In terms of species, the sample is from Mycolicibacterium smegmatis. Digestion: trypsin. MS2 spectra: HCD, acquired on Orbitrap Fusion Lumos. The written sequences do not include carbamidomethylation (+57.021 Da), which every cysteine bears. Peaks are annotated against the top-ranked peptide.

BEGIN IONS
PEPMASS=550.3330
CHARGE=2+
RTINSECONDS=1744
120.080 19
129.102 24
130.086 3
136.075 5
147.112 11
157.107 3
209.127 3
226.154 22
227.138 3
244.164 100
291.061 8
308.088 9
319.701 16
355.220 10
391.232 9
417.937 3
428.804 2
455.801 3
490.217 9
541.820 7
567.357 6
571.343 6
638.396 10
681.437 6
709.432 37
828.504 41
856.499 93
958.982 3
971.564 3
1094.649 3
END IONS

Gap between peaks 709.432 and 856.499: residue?
The two peaks differ by 147.067; this matches phenylalanine (F), residue mass 147.068.

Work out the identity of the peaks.
147.11 y1 +K; 244.16 y2 +P; 391.23 y3 +F; 567.36 b5; 638.40 b6 +A; 319.70 b6 2+; 709.43 b7 +A; 355.22 b7 2+; 856.50 b8 +F; 129.10 y1-H2O; 130.09 y1-NH3; 226.15 y2-H2O; 227.14 y2-NH3; 681.44 a7; 828.50 a8; 541.82 precursor-NH3 2+; 120.08 imm(F)

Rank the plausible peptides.
RSPIIAAFPK - 99%

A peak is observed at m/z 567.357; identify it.
The identity of the m/z 567.357 peak is b5: the first 5 residues (RSPII), charge 1+.

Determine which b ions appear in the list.
b5, b6, b7 and b8.

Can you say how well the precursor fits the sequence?
Referenced to the computed m/z of 550.3348, the error is -3.2 ppm.

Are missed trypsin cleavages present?
The missed-cleavage count is 1, with no cut after R1.